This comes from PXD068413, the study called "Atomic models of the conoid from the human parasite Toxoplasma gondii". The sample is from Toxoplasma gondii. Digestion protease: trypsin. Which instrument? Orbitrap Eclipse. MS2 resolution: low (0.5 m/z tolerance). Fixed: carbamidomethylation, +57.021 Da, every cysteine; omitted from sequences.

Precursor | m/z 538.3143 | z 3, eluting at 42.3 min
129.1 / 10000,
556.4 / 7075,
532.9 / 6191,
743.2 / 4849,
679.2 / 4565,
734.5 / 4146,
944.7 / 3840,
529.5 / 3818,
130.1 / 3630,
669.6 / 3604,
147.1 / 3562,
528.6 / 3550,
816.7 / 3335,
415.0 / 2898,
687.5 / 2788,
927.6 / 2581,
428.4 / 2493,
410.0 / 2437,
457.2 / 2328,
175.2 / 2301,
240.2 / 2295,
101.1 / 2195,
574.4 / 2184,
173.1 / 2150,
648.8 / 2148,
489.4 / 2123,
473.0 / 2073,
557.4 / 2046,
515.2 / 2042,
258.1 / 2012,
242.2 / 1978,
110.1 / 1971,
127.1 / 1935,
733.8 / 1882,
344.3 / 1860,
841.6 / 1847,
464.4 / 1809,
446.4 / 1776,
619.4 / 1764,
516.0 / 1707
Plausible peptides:
  KQEAVIQELKEVAK - very strong
Mods: none
Elemental formula: C71H125N19O23
Monoisotopic mass: 1611.9196 Da
Species: Toxoplasma gondii
Observed mass: 1611.921 Da
Residues whose order the peaks leave open: E3-A4, V12-A13
Assignments:
- y1-H2O+ or b2++, 129.1
- b5+, 556.4
- y13++, 743.2
- y12++, 679.2
- y8+, 944.7
- y9++, 529.5
- b6+, 669.6
- y1+, 147.1
- y7+, 816.7
- y6+, 687.5
- y8-NH3+, 927.6
- y4-H2O+, 428.4
- b4+, 457.2
- b2-NH3+, 240.2
- a1+, 101.1
- y5+, 574.4
- b11++, 648.8
- y8++, 473.0
- b5+ iso1, 557.4
- b13++ or y13-H2O++, 733.8
- y6++, 344.3
- y4+, 446.4